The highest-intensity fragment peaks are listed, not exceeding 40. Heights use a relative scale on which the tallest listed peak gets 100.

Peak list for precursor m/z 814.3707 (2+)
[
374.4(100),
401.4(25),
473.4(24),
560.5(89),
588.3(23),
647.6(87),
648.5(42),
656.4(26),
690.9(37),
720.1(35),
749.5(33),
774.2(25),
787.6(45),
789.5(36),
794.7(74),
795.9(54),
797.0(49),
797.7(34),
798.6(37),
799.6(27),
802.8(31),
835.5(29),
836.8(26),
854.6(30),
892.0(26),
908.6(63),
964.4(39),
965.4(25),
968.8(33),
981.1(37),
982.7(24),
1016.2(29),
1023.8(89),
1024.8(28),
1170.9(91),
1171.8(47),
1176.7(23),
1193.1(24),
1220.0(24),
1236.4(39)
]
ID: NDN[+0.9840]LFDNFSSVAQR (0.55); or N[+0.9840]DNLFDNFSSVAQR (0.45)
The site of the modification is ambiguous.
From protein: Stearoyl-[acyl-carrier-protein] 9-desaturase 7, chloroplastic (FAB2, O22832)
Taxon: Arabidopsis thaliana
Assignments, assuming the first:
[
374.4(100) = y3,
401.4(25) = ?,
473.4(24) = y4,
560.5(89) = y5,
588.3(23) = ?,
647.6(87) = y6,
648.5(42) = y6 iso1,
656.4(26) = ?,
690.9(37) = ?,
720.1(35) = ?,
749.5(33) = ?,
774.2(25) = ?,
787.6(45) = ?,
789.5(36) = ?,
794.7(74) = y7,
795.9(54) = ?,
797.0(49) = ?,
797.7(34) = ?,
798.6(37) = ?,
799.6(27) = ?,
802.8(31) = ?,
835.5(29) = ?,
836.8(26) = ?,
854.6(30) = ?,
892.0(26) = ?,
908.6(63) = y8,
964.4(39) = ?,
965.4(25) = ?,
968.8(33) = ?,
981.1(37) = ?,
982.7(24) = ?,
1016.2(29) = ?,
1023.8(89) = y9,
1024.8(28) = y9 iso1,
1170.9(91) = y10,
1171.8(47) = y10 iso1,
1176.7(23) = ?,
1193.1(24) = ?,
1220.0(24) = ?,
1236.4(39) = ?
]

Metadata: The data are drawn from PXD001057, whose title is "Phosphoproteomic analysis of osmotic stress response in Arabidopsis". Derived from Arabidopsis thaliana. Conditions of this sample: strain: Columbia-0; genotype: wild type; time: 10 d growth, 5 min treatment; medium: modified Murashige and Skoog liquid medium with 1% sucrose; extract: soluble fraction, phosphopeptides enriched by TiO2; fraction: SCX fraction 6. The measurements were made on LTQ Orbitrap. MS2 resolution: low (0.5 m/z tolerance).